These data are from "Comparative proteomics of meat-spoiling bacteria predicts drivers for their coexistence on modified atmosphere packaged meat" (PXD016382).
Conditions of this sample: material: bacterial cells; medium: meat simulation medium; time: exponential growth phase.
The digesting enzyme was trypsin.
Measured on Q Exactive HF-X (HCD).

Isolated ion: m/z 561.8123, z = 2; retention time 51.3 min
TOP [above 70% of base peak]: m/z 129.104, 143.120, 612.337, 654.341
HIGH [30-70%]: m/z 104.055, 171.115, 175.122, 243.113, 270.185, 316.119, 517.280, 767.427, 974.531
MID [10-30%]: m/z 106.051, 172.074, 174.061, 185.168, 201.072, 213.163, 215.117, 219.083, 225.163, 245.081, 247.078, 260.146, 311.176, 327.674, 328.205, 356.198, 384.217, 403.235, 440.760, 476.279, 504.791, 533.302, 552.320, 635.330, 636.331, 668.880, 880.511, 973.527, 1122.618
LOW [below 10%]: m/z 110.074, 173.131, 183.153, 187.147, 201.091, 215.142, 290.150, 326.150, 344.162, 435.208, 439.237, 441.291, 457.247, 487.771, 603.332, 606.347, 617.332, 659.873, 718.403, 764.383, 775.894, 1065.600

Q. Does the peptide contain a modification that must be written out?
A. Modifications to report: none.

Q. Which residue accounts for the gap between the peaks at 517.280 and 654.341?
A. The gap equals 137.061 and corresponds to histidine (H), which has a residue mass of 137.059.

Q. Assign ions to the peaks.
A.
- y5, 654.341
- y6, 767.427
- y1, 175.122
- y4, 517.280
- b4, 243.113
- y7, 880.511
- y10^2+, 533.302
- y5^2+, 327.674
- b5, 356.198
- precursor, 1122.618
- a5, 328.205
- a4, 215.117
- y6^2+, 384.217
- y5-H2O, 636.331
- y9^2+, 504.791
- y3, 403.235
- b3, 172.074
- y7^2+, 440.760
- y8^2+, 476.279
- y2, 290.150
- Imm-H, 110.074
- b7, 606.347
- y10, 1065.600

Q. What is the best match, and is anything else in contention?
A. GGGALLHNIDR
Confidence in the match: 0.99